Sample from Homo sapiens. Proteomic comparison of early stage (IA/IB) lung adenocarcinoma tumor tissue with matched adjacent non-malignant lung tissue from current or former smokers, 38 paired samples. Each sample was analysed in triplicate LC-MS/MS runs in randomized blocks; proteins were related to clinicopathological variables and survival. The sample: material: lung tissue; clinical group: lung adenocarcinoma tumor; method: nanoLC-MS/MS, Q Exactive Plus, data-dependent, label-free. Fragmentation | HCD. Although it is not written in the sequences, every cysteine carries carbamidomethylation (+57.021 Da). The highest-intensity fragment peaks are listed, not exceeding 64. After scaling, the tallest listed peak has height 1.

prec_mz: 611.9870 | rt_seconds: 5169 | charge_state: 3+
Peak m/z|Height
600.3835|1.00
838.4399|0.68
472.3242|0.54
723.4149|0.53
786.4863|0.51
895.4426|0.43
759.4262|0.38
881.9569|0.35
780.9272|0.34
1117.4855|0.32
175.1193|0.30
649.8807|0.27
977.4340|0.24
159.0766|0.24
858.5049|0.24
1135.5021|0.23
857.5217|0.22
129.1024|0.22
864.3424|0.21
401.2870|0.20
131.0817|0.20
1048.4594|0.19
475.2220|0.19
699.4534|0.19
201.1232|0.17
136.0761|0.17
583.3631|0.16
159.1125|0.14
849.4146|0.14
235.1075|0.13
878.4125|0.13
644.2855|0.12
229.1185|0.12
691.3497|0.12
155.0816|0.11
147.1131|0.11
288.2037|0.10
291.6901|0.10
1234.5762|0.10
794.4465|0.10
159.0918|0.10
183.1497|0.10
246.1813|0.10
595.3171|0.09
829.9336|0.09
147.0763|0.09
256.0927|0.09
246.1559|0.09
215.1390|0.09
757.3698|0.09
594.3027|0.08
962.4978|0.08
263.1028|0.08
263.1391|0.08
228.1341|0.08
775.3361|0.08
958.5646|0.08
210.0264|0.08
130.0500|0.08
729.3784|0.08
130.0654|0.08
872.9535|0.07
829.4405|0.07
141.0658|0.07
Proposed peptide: ASDDFGRDLASVQALLR
Confidence: 0.99
Mods: none | Formula: C78H128N24O27 | Calculated monoisotopic mass: 1832.9381 Da | Precursor mass error: +0.6 ppm | Observed mass: 1832.939 Da | Residues the ladder does not order: G6-D8
Peak identities: 175.12: y1 | 288.20: y2 | 401.29: y3 | 472.32: y4 | 600.38: y5 | 699.45: y6 | 786.49: y7 | 857.52: y8 | 649.88: y12^2+ | 723.41: y13^2+ | 780.93: y14^2+ | 838.44: y15^2+ | 881.96: y16^2+ | 159.08: b2 | 864.34: b8 | 977.43: b9 | 1048.46: b10 | 1135.50: b11 | 1234.58: b12 | 583.36: y5-NH3 | 829.44: y15-H2O^2+ | 829.93: y15-NH3^2+ | 872.95: y16-H2O^2+ | 141.07: b2-H2O | 256.09: b3-H2O | 1117.49: b11-H2O | 131.08: a2 | 201.12: internal DL-CO | 228.13: internal VQ | 229.12: internal DL | 235.11: internal DF-CO | 263.10: internal DF